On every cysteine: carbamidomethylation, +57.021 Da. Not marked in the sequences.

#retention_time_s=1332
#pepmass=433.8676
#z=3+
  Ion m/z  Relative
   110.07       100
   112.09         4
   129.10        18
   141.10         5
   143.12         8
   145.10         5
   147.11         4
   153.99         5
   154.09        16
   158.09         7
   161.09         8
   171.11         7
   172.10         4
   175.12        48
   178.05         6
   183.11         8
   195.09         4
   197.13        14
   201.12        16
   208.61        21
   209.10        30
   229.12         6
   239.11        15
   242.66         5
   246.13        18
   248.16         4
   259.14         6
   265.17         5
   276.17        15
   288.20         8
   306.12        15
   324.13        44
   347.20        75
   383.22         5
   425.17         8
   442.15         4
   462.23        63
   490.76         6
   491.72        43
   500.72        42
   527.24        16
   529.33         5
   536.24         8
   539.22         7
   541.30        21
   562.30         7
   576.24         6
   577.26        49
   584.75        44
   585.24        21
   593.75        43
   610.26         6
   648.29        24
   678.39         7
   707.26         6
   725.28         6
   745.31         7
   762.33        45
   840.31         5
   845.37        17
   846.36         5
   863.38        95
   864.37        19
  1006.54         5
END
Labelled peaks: 175.12 [y1] | 276.17 [y2] | 347.20 [y3] | 462.23 [y4] | 577.26 [y5] | 648.29 [y6] | 762.33 [y7] | 863.38 [y8] | 500.72 [y9²⁺] | 536.24 [y10²⁺] | 593.75 [y11²⁺] | 229.12 [b2] | 158.09 [y1-NH3] | 259.14 [y2-NH3] | 745.31 [y7-NH3] | 845.37 [y8-H2O] | 846.36 [y8-NH3] | 491.72 [y9-H2O²⁺] | 527.24 [y10-H2O²⁺] | 584.75 [y11-H2O²⁺] | 585.24 [y11-NH3²⁺] | 201.12 [a2] | 209.10 [int. AH] | 239.11 [int. HT] | 324.13 [int. DAH] | 425.17 [int. DAHT] | 110.07 [immonium H] | 112.09 [immonium R-NH3]
Peptide call: IDAHTNADDATR
Probability: 99%
Modified residues: none; Elemental formula: C51H82N18O22; Monoisotopic mass: 1298.5851 Da; Precursor error: -3.2 ppm; Intensity explained: 75%; Bonds covered: 11 of 11; Taxon: Amycolatopsis mediterranei; Residues whose order the peaks leave open: none

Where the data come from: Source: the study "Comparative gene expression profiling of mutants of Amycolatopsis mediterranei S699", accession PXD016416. Taxonomy: Amycolatopsis mediterranei S699. Recorded for this sample: material: cells. Digestion was done with trypsin. The mass spectrometer used for acquisition was Q Exactive.